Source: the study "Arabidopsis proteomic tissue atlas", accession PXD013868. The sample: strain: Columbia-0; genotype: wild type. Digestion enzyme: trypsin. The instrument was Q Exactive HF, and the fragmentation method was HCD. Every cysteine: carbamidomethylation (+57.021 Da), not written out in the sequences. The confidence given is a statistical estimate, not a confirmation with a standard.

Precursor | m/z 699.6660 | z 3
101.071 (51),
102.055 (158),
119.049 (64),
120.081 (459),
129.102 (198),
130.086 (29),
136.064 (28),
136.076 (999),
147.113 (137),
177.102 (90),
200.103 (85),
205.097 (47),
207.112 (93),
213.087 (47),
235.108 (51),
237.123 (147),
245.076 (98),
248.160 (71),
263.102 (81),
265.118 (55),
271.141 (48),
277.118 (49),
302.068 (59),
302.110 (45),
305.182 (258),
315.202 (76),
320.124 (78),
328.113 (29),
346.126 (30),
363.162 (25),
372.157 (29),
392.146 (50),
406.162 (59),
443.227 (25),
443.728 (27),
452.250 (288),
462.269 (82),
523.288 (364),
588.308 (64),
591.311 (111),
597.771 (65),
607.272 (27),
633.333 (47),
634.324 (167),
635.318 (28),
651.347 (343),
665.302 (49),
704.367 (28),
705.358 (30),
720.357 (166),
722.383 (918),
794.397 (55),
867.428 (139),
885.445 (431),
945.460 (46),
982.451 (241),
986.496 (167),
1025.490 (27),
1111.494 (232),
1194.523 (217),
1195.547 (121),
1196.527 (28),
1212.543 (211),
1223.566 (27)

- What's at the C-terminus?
  The residue is lysine (K).

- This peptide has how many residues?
  A total of 18 residues.

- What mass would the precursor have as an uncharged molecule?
  (m/z − 1.00728) × 3 = 2095.976 Da.

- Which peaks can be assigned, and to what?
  {"immonium Q": 101.071, "immonium E": 102.055, "immonium F": 120.081, "y1-H2O": 129.102, "y1-NH3": 130.086, "immonium Y": 136.076, "y1": 147.113, "int. FG-CO": 177.102, "int. AQ": 200.103, "int. FG": 205.097, "int. YA-CO": 207.112, "int. YA": 235.108, "int. TY-CO": 237.123, "int. DE": 245.076, "y2": 248.160, "int. FD": 263.102, "int. TY": 265.118, "int. AQA": 271.141, "int. FE": 277.118, "y3": 305.182, "b3": 315.202, "int. DET-H2O": 328.113, "int. DET": 346.126, "int. EFD": 392.146, "int. FEE": 406.162, "y8++": 443.227, "y8++ isotope": 443.728, "y4": 452.250, "b4": 462.269, "y5": 523.288, "b5": 591.311, "b10-H2O++": 597.771, "y11-NH3++": 607.272, "y6-H2O": 633.333, "y6-NH3": 634.324, "y6": 651.347, "y7-H2O": 704.367, "y7-NH3": 705.358, "b6": 720.357, "y7": 722.383, "b7": 867.428, "y8": 885.445, "b8": 982.451, "y9": 986.496, "b9": 1111.494, "b10-H2O": 1194.523, "b10": 1212.543}

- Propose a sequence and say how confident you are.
  KSVFEEFDETYAQAFGTK (prob. 99%)

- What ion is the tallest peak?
  Peak at m/z 136.076, assigned immonium Y: the immonium ion of tyrosine.

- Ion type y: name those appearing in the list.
  y1, y2, y3, y4, y5, y6, y7, y8 and y9.

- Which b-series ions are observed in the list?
  b3, b4, b5, b6, b7, b8, b9 and b10.